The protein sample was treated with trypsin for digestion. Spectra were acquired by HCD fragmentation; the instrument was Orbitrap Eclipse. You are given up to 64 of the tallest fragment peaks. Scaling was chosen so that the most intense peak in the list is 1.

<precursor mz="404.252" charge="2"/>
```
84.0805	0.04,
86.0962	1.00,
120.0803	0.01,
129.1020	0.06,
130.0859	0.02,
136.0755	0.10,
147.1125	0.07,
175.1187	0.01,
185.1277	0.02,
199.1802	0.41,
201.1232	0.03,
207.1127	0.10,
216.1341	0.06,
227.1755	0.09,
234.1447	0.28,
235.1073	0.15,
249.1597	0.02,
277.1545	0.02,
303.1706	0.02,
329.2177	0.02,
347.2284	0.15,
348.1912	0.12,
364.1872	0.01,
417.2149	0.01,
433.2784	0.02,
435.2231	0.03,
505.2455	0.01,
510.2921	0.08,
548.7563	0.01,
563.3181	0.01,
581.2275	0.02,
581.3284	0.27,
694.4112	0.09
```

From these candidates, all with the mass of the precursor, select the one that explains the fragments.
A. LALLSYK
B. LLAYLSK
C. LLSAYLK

(B)
Ion types: b and y; matched: 4 for A, 7 for B and 4 for C.

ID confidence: secure
Peak assignments: 147.1125 is y1 +K; 234.1447 is y2 +S; 347.2284 is y3 +L; 510.2921 is y4 +Y; 581.3284 is y5 +A; 694.4112 is y6 +L; 227.1755 is b2 +LL; 129.1020 is y1-H2O; 130.0859 is y1-NH3; 216.1341 is y2-H2O; 329.2177 is y3-H2O; 563.3181 is y5-H2O; 199.1802 is a2; 185.1277 is int(LA); 201.1232 is int(LS); 207.1127 is int(AY-CO); 235.1073 is int(AY); 249.1597 is int(YL-CO); 277.1545 is int(YL); 348.1912 is int(LAY); 364.1872 is int(YLS); 435.2231 is int(AYLS); 84.0805 is imm(K-NH3); 86.0962 is imm(L/I); 136.0755 is imm(Y)